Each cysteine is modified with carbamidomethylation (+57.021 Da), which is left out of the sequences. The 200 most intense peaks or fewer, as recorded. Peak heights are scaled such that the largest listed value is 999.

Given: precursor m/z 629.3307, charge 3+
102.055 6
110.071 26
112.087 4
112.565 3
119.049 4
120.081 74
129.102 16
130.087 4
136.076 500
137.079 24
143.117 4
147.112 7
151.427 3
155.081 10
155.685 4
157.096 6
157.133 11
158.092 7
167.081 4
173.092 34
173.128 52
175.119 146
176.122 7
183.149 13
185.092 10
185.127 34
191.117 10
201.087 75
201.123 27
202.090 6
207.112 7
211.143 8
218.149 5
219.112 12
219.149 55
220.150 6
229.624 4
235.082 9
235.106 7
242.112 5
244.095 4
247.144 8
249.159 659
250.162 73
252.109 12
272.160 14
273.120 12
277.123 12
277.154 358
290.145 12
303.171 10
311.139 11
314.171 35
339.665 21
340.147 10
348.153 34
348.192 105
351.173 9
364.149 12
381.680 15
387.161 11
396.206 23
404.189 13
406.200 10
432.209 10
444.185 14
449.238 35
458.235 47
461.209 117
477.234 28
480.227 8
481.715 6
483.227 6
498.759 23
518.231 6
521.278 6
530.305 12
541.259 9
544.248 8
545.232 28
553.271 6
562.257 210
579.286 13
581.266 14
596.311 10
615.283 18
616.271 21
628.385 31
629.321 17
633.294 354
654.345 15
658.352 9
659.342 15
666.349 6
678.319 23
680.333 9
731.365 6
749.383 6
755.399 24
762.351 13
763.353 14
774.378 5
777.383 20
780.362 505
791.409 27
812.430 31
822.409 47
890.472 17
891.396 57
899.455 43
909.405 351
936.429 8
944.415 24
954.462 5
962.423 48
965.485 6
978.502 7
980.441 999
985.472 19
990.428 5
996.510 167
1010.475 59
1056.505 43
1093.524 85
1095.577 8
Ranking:
1. LPTEVNHVPSGPSIPADR | 99%
Modified residues: none; Calculated mass: 1884.9694 Da; Matched intensity: 11%; Bond coverage: 11 of 17; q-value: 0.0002; Neutral mass: 1884.970 Da
Annotation:
imm. E: 102.055
imm. H: 110.071
imm. R-NH3: 112.087
y1-NH3+: 158.092
y1+: 175.119
y1+ iso1: 176.122
a2+: 183.149
b2+: 211.143
y4++: 229.624
y2-NH3+: 273.120
y2+: 290.145
b7++: 396.206
y4+: 458.235
y10++: 498.759
b6+: 654.345
y6+: 658.352
y7+: 755.399
b7-NH3+: 774.378
b7+: 791.409
y8+: 812.430
b8+: 890.472
y9+: 899.455
y10-H2O+: 978.502
y10+: 996.510
y11+: 1095.577

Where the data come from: Conditions of this sample: material: cells. The protease here was trypsin. Acquisition was done on Orbitrap Fusion Lumos.